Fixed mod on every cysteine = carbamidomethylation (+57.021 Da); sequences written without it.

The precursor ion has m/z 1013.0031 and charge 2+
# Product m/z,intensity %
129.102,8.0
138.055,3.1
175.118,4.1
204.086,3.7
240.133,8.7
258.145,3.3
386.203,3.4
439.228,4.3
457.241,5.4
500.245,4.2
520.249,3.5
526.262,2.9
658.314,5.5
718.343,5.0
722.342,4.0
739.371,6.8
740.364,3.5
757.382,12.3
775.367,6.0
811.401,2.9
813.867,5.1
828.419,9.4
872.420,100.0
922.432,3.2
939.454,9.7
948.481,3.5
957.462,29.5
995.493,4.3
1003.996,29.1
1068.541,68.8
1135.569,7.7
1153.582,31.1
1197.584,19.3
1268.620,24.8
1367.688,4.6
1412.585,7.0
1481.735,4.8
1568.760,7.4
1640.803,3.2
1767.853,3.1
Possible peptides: {"EKGAASNVAEPVPGPTGGSSGR": "99%"}
Calculated mass: 2023.9923 Da | Precursor error: -0.3 ppm | Matched intensity: 89% | Bond coverage: 14 of 21
What each peak is:
175.118,y1
240.133,b2-H2O
258.145,b2
386.203,b4
439.228,b5-H2O
457.241,b5
520.249,y6
526.262,b6-H2O
658.314,b7
718.343,y8
739.371,b8-H2O
757.382,b8
775.367,y9
828.419,b9
872.420,y10
939.454,b10-H2O
948.481,y21²⁺
957.462,b10
1003.996,prec-H2O²⁺
1068.541,y12
1135.569,b12-H2O
1153.582,b12
1197.584,y13
1268.620,y14
1367.688,y15
1481.735,y16
1568.760,y17
1767.853,y20

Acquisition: The sample was prepared from Homo sapiens. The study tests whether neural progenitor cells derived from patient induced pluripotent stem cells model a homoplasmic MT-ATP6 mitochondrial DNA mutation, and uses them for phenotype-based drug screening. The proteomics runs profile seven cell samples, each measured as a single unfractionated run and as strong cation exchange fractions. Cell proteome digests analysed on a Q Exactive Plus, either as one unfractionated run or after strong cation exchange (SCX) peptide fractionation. Recorded for this sample: method: strong cation exchange fractionation; extract: strong cation exchange peptide fraction; fraction: SCX fraction 3. Digestion enzyme: trypsin. The method of fragmentation was HCD.